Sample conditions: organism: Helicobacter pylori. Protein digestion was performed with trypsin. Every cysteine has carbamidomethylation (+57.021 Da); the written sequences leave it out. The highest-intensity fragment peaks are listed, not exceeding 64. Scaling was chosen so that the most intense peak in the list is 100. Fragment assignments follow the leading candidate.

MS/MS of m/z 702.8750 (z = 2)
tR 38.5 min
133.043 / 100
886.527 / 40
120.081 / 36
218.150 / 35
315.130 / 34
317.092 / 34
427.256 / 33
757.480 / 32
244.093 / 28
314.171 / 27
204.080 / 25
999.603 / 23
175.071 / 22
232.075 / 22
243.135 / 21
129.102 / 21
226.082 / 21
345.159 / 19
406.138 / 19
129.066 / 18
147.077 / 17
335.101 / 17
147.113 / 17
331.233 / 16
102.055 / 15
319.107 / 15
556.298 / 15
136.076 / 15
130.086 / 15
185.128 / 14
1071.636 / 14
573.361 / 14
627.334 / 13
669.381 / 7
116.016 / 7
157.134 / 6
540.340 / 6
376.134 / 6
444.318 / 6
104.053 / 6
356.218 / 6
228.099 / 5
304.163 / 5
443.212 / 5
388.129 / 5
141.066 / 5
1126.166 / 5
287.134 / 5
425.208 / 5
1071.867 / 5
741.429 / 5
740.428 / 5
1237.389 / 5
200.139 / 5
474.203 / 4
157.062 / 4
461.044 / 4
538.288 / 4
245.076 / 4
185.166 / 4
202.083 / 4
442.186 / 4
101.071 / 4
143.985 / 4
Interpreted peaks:
147.11,y(1)
218.15,y(2)
331.23,y(3)
444.32,y(4)
573.36,y(5)
757.48,y(7)
886.53,y(8)
999.60,y(9)
175.07,b(2)
335.10,b(3)
406.14,b(4)
129.10,y(1)-H2O
130.09,y(1)-NH3
200.14,y(2)-H2O
157.06,b(2)-H2O
317.09,b(3)-H2O
388.13,b(4)-H2O
147.08,a(2)
314.17,int. ALE
319.11,int. SCA
345.16,int. CAL
356.22,int. IEL
427.26,int. LEAI
443.21,int. EAIE
474.20,int. CALE
102.06,E immonium
133.04,C(cam) immonium
Hits:
  SSCALEAIELIAK (firm)
Chemical formula: C60H105N15O21S | Theoretical neutral mass: 1403.7330 Da | Share of listed intensity explained: 59% | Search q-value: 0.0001